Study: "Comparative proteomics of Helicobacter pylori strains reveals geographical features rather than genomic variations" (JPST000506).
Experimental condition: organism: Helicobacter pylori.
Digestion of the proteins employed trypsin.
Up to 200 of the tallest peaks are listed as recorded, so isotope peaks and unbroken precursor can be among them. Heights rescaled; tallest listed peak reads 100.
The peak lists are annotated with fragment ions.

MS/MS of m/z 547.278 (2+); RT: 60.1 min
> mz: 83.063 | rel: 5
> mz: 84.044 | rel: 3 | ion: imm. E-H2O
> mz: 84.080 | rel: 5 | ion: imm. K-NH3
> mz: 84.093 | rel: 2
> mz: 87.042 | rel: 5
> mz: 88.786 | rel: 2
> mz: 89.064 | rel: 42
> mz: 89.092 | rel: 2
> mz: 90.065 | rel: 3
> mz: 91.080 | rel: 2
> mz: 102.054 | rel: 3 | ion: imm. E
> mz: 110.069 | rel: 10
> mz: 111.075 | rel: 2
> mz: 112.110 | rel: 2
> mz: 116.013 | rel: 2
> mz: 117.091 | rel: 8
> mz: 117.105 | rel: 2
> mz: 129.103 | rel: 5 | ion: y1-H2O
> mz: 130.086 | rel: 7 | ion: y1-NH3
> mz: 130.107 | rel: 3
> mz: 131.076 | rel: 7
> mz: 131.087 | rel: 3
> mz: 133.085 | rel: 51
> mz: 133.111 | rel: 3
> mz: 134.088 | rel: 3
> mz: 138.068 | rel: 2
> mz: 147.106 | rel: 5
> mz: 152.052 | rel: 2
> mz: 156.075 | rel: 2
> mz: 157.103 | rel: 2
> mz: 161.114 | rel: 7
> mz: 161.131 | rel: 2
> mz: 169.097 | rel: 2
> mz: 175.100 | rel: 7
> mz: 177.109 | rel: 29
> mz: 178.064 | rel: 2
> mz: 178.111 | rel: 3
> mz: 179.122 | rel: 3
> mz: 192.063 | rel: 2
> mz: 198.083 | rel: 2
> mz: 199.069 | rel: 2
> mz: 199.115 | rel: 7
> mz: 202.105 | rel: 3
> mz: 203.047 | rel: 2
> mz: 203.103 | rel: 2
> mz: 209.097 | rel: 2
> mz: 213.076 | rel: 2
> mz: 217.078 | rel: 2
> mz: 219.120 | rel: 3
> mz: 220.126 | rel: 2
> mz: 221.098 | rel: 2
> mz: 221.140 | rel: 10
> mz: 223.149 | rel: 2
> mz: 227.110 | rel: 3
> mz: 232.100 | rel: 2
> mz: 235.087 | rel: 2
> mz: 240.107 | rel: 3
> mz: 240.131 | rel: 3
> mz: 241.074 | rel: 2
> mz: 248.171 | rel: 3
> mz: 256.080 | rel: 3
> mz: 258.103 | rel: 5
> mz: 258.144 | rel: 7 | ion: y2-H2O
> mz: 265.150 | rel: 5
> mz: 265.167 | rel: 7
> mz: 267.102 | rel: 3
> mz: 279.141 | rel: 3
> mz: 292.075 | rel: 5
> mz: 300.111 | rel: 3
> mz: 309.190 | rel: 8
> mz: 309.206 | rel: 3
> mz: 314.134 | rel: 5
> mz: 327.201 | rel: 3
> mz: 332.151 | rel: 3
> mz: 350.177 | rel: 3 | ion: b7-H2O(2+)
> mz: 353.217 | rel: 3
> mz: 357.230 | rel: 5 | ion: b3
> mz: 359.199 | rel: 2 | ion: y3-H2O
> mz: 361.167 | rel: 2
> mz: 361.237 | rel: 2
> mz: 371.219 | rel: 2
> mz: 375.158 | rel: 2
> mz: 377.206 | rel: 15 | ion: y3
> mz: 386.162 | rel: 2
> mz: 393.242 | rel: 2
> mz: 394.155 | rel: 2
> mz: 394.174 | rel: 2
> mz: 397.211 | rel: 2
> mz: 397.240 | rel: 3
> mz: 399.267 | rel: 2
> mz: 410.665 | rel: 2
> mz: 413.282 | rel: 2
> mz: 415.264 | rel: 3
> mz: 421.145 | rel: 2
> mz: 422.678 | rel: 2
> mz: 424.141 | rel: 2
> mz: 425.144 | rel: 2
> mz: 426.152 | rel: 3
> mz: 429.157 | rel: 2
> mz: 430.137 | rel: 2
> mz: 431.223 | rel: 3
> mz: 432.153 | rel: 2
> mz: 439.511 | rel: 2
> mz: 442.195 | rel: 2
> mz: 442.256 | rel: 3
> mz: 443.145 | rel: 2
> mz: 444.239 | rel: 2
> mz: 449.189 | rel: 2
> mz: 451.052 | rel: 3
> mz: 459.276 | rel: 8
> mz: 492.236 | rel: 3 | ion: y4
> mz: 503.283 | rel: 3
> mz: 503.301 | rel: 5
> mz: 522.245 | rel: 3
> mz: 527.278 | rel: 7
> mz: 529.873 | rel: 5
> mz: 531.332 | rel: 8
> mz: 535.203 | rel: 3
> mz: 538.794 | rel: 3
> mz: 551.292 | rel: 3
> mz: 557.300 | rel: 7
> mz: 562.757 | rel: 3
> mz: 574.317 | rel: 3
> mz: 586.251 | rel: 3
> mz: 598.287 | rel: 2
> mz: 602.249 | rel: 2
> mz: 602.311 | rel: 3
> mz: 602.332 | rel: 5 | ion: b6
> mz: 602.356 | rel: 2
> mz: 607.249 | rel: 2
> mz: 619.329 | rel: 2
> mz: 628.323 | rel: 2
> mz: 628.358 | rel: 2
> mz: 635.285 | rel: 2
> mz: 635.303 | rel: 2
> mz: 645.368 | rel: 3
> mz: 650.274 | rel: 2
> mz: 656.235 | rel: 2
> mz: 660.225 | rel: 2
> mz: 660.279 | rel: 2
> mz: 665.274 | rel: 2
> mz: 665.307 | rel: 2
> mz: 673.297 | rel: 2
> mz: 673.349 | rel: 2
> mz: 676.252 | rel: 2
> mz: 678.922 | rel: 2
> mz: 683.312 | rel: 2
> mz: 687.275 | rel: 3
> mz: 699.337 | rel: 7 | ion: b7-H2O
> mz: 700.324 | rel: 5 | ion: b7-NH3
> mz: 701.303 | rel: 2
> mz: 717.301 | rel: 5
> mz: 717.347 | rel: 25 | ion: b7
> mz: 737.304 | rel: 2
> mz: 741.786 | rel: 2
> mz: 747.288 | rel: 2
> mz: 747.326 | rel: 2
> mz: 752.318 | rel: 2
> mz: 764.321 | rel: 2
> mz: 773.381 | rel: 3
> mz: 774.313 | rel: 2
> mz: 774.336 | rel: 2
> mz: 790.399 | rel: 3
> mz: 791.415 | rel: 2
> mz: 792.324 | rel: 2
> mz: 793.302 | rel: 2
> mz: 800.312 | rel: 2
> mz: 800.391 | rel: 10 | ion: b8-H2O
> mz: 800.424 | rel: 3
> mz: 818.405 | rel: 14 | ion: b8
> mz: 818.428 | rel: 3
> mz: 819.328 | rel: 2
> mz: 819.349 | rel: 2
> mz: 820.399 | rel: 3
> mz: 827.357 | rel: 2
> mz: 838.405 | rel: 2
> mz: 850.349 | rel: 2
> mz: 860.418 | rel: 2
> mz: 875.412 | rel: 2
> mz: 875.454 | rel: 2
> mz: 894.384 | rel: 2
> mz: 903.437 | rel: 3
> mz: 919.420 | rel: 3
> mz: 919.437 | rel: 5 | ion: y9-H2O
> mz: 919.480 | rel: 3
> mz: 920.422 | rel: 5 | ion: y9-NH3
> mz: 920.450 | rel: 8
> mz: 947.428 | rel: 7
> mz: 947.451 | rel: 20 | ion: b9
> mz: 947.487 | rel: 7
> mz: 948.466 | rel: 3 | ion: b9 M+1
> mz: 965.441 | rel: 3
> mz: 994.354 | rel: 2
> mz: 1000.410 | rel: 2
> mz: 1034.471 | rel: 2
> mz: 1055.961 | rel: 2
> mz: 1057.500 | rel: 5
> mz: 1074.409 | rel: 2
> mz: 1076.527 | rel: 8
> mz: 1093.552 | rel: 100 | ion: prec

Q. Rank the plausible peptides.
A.
1. RSISGTDTEK (0.99)

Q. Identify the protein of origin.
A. LPP20 lipoprotein (lpp20, P0A0V0, Helicobacter pylori), residues 119 to 128.

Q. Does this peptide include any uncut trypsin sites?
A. The sequence shows 1: after R1.

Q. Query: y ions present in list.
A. y3 and y4.

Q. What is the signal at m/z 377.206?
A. That's y3 at m/z 377.206, in other words the last 3 residues (TEK), charge 1+.